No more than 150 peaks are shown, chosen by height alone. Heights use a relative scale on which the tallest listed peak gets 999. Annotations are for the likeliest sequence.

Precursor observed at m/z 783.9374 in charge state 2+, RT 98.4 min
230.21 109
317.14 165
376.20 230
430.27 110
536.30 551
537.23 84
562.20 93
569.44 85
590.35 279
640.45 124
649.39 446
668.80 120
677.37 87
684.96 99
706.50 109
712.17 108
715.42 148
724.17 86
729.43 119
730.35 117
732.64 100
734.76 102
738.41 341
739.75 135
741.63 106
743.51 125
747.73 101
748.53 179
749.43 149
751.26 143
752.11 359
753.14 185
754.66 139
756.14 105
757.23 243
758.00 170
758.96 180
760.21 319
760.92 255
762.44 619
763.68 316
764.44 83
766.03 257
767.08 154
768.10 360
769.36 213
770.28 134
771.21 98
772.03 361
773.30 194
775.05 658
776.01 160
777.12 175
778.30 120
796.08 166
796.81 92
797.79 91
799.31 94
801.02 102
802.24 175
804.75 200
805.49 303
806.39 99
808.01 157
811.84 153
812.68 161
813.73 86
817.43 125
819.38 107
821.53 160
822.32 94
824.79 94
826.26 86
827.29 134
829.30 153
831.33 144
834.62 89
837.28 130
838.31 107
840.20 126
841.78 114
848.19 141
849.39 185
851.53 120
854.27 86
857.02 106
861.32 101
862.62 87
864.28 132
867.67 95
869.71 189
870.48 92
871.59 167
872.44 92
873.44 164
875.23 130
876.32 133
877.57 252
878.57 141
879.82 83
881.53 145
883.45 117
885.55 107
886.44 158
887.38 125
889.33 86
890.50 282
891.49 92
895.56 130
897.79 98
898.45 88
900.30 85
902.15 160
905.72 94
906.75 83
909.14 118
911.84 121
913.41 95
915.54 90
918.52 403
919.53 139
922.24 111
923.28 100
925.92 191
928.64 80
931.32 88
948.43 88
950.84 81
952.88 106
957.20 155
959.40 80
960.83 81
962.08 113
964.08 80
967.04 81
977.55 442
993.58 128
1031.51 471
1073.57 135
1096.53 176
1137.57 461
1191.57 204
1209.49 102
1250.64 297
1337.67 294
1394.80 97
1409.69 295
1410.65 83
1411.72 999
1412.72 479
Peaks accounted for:
y1	376.20
y2	536.30
y3	649.39
y4	762.44
y5	890.50
y6	977.55
y7	1137.57
y8	1250.64
b1	317.14
b2	430.27
b3	590.35
b4	677.37
b5	805.49
b6	918.52
b7	1031.51
b8	1191.57
y5-17	873.44
parent-18^2	775.05
y2 iso1	537.23
b5 iso1	806.39
y5 iso1	891.49
b6 iso1	919.53
Putative peptide: [TMT6plex]-SLC[Carbamidomethyl]SQLLC[Carbamidomethyl]K[TMT6plex]
How sure: 0.99
Modified residues: a TMT 6/10/11-plex tag on the N-terminus, carbamidomethylation on C3, carbamidomethylation on C8 and a TMT 6/10/11-plex tag on K9
Matched intensity: 26%
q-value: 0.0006
From protein: G protein-coupled receptor kinase 6 (GRK6, P43250)
Species: Homo sapiens
Neutral mass: 1565.860 Da

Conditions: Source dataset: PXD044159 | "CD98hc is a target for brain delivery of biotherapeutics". The sample was prepared from Homo sapiens. Digestion was done with trypsin. Spectra were acquired by CID fragmentation; the instrument was Orbitrap Fusion. Low-resolution MS/MS; allow 0.5 m/z on fragment masses.